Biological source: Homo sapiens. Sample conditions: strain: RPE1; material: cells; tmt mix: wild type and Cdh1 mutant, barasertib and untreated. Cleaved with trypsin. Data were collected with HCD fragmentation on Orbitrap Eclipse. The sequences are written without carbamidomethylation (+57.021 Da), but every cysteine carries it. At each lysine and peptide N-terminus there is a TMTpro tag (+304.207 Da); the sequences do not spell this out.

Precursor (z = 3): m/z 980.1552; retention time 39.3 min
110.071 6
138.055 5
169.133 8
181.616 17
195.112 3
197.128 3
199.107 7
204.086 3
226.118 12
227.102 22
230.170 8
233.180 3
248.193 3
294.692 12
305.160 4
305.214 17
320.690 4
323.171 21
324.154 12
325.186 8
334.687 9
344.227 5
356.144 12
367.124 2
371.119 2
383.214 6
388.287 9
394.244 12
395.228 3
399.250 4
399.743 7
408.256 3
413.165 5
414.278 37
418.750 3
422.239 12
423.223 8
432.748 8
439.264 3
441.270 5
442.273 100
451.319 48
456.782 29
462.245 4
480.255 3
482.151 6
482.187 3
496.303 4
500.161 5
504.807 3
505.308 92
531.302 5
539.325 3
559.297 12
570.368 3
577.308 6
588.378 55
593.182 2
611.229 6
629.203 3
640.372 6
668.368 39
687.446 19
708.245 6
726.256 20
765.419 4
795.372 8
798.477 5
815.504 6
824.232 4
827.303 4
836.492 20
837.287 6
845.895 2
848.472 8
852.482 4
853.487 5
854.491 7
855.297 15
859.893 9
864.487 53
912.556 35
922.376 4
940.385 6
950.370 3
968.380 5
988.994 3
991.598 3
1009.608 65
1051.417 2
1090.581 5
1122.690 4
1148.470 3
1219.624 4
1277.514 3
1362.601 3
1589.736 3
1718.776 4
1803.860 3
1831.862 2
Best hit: HPEPVPEEGS(+79.97)EDELPPQVHK [confident]
PTMs: phosphorylation on S10; Theoretical neutral mass: 2937.4407 Da; Mass error: +1.1 ppm; Share of listed intensity explained: 78%; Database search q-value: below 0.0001; Source protein: Autophagy-related protein 9A (ATG9A, Q7Z3C6); Protein's organism: Homo sapiens; Measured neutral mass: 2937.444 Da
Fragment assignments:
imm(H): 110.071
internal-PV-CO: 169.133
internal-PP: 195.112
internal-PV: 197.128
internal-PE-CO: 199.107
internal-PQ: 226.118
internal-PE: 227.102
y_2^2: 294.692
intact tag: 305.214
internal-PPQ: 323.171
internal-PEP: 324.154
internal-PQV: 325.186
b_3^2: 334.687
y_3^2: 344.227
internal-PEE: 356.144
b_4^2: 383.214
y_4-NH3^2: 399.743
y_4^2: 408.256
internal-PEEG: 413.165
a_1: 414.278
internal-PPQV: 422.239
internal-PEPV: 423.223
b_5^2: 432.748
b_1: 442.273
y_1: 451.319
y_5^2: 456.782
internal-PQVH: 462.245
y_6^2: 505.308
b_2: 539.325
internal-PPQVH: 559.297
y_2-H2O: 570.368
y_2: 588.378
a_3: 640.372
b_3: 668.368
y_3: 687.446
b_4: 765.419
b_12-H3PO4^2: 795.372
y_4-NH3: 798.477
y_4: 815.504
a_5: 836.492
b_13-H3PO4^2: 859.893
b_5: 864.487
y_5: 912.556
y_15-H3PO4^2: 988.994
y_6: 1009.608
b_7: 1090.581
y_7: 1122.690
b_8: 1219.624
b_12-H3PO4: 1589.736
b_13-H3PO4: 1718.776
b_14-H3PO4: 1831.862